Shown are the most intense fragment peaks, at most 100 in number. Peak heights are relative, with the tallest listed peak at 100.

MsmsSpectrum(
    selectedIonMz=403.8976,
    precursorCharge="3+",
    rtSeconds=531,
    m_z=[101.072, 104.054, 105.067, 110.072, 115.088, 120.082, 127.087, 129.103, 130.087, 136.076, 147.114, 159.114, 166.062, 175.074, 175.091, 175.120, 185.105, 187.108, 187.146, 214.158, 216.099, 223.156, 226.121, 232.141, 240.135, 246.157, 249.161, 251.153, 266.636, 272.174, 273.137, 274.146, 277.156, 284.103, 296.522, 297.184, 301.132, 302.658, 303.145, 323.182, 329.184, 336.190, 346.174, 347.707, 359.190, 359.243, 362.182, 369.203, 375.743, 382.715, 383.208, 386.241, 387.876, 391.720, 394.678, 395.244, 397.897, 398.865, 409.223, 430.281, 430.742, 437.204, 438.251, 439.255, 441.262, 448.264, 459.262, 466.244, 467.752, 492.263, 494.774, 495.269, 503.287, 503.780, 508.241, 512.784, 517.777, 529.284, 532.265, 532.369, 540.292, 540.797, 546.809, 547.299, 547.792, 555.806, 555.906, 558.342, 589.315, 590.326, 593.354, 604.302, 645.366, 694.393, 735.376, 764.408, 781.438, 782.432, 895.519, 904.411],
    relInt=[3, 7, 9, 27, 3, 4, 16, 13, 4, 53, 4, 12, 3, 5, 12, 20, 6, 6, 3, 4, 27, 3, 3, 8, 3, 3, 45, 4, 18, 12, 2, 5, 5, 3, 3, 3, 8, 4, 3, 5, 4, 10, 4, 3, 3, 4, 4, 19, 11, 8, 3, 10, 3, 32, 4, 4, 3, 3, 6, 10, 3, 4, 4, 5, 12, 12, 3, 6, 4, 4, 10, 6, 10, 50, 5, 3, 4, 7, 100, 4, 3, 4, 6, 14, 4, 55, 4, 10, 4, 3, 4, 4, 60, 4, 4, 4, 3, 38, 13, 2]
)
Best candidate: VSQLHSQALAR, 99%
Modifications: none; Theoretical neutral mass: 1208.6626 Da; Precursor mass error: +6.9 ppm; Backbone bonds with an ion: 10 of 10; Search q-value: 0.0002; Source protein: RNA polymerase sigma factor (C3Y92_11520, A0A4P6HLF1); Residues whose order the peaks leave open: none
Identified fragments: imm(Q) = 101.072, imm(H) = 110.072, a(2) = 159.114, y(1) = 175.120, b(2) = 187.108, y(2) = 246.157, internal-SQL = 329.184, y(3) = 359.243, y(7)-H2O^2 = 382.715, y(7)-NH3^2 = 383.208, y(7)^2 = 391.720, precursor-H2O^3 = 397.897, y(4) = 430.281, y(8)-H2O^2 = 439.255, y(8)^2 = 448.264, internal-SQLH = 466.244, y(9)-H2O^2 = 503.287, y(9)-NH3^2 = 503.780, y(10)-H2O^2 = 546.809, b(5)-H2O = 547.299, y(10)^2 = 555.806, y(5) = 558.342, y(6) = 645.366, y(7)-H2O = 764.408, y(7) = 782.432, y(8) = 895.519

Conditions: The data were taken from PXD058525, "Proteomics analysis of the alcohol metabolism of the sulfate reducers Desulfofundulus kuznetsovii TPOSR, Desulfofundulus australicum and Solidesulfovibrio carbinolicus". Sample conditions: material: cells; genotype: wild type; treatment: electron donor: ethanol; dose: 20 mM; medium: sulfate basal medium with cobalt and vitamin B12; time: mid-exponential phase. The digest was prepared with trypsin. Mass spectrometer Orbitrap Exploris 480, fragmentation HCD.